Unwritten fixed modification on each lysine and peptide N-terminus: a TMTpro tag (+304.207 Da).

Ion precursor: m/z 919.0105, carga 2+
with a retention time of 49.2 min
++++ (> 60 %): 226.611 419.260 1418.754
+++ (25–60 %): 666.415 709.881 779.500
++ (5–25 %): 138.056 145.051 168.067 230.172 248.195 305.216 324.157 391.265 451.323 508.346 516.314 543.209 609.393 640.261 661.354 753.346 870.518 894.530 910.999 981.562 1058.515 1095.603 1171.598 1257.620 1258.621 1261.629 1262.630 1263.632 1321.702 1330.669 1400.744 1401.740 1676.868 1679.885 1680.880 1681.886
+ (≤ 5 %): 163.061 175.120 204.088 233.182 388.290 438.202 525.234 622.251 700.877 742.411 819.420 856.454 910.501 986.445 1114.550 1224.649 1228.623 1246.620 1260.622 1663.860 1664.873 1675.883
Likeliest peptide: NPPENSDIGTGK
Reliability: 99%
Competing matches: none
Molecular formula: C66[13C]14H131N17[15N]4O27; Calculated monoisotopic mass: 1835.9874 Da; Bond coverage: 11 of 11; Protein: Eukaryotic translation initiation factor 5 (Eif5, P59325); Organism: Mus musculus; Precursor neutral mass: 1836.006 Da
Peak assignments:
305.216	tag ion
324.157	int PPE
391.265	a1
419.260	b1
438.202	int PPEN
451.323	y1
508.346	y2
516.314	b2
525.234	int PPENS
543.209	int PENSD
609.393	y3
640.261	int PPENSD
661.354	y10++
666.415	y4
700.877	y11-H2O++
709.881	y11++
742.411	b4
779.500	y5
856.454	b5
894.530	y6
910.501	p-NH3++
910.999	p-NH3++ iso1
981.562	y7
1058.515	b7
1095.603	y8
1171.598	b8
1224.649	y9
1228.623	b9
1321.702	y10
1400.744	y11-H2O
1401.740	y11-NH3
1418.754	y11

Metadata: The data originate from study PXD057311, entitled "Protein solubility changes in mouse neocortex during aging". The biological material was derived from Mus musculus. Experimental condition: run type: fraction series; material: neocortex; fraction: basic pH fraction 54. The peptides result from digestion with trypsin. The fragmentation method was HCD, and the measurements were made on Orbitrap Exploris 480.